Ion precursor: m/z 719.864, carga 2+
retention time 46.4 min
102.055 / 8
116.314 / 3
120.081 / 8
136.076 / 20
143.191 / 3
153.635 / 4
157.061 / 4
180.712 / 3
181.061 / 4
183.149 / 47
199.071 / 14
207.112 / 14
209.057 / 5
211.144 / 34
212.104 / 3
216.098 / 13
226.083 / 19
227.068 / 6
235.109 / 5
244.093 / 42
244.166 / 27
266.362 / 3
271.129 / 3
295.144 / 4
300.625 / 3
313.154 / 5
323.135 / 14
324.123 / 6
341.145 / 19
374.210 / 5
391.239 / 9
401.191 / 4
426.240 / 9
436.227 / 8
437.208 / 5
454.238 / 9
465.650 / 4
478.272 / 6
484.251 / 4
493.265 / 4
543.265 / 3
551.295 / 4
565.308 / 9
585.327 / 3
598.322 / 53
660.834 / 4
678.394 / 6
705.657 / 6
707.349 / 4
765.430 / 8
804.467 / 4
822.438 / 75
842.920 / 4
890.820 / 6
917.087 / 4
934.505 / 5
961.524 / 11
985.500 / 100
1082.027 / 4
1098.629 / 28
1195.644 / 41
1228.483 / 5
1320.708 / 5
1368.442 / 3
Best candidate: ENPLYGSLSSFPK [99%]
Modifications: none
Chemical formula: C66H99N15O21
Matched intensity: 78%
Source protein: Phosphatidylinositol 3,4,5-trisphosphate 5-phosphatase 1 (INPP5D, Q92835)
Position in protein: 1018-1030
Species: Homo sapiens
Neutral mass: 1437.713 Da
Residues whose order the peaks leave open: E1-N2, G6-S7, P12-K13
Assignments: a1 = 102.055, immonium F = 120.081, immonium Y = 136.076, int. PL-28 = 183.149, int. SF-28 = 207.112, int. PL = 211.144, int. NP = 212.104, a2 = 216.098, b2-18 = 226.083, b2-17 = 227.068, int. SF = 235.109, b2 = 244.093, y2 = 244.166, a3 = 313.154, b3-18 = 323.135, b3-17 = 324.123, b3 = 341.145, y3-17 = 374.210, y3 = 391.239, a4 = 426.240, b4-18 = 436.227, b4-17 = 437.208, b4 = 454.238, y4 = 478.272, y9-18(2+) = 484.251, y5 = 565.308, y11(2+) = 598.322, y6 = 678.394, y8 = 822.438, y9 = 985.500, y11 = 1195.644

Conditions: Sample species: Homo sapiens. Precursors were fragmented using HCD.